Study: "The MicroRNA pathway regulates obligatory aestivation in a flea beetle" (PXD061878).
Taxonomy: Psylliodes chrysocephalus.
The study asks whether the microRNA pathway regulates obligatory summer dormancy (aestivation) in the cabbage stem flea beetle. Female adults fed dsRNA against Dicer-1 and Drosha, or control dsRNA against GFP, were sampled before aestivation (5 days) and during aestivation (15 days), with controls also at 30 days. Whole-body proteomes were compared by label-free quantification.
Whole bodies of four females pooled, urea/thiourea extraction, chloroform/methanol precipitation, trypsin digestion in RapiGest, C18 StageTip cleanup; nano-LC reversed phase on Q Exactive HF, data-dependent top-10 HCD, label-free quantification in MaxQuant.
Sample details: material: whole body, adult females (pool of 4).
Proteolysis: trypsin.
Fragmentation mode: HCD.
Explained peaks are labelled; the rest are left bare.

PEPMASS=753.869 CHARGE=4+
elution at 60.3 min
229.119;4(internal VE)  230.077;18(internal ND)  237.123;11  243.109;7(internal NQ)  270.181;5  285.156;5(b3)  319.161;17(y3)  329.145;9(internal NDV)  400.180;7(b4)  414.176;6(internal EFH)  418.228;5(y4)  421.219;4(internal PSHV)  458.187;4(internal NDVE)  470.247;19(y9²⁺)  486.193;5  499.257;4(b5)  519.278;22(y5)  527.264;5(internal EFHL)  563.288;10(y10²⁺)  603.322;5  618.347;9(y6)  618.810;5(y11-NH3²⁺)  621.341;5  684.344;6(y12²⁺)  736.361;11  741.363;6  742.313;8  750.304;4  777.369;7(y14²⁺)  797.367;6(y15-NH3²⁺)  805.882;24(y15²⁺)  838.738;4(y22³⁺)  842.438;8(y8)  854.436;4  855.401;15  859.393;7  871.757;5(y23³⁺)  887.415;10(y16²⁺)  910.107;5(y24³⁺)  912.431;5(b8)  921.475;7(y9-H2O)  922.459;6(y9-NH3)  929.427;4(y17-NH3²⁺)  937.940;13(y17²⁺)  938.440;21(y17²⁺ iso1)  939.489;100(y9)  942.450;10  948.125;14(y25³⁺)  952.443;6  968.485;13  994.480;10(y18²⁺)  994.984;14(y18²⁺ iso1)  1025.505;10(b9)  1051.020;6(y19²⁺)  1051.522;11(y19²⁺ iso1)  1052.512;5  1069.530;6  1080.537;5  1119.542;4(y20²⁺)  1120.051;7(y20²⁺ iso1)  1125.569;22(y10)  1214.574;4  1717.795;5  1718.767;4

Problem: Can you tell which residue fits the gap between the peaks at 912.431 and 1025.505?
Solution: Here the gap is 113.074, a match for leucine or isoleucine (L/I) with its residue mass of 113.084.

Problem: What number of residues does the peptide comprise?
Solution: It has 27 residues.

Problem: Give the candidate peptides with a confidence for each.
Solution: GINDVEFHLITYGGENQWPSHVTVN(deam)GK
ID confidence: 0.95

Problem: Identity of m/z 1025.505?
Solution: The ion b9 gives the peak at m/z 1025.505; it corresponds to the first 9 residues (GINDVEFHL), charge 1+.

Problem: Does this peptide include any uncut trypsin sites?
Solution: No.

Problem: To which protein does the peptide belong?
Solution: Apolipophorin (PSYICH_LOCUS3168, A0A9P0CET2), residues 3102 to 3128.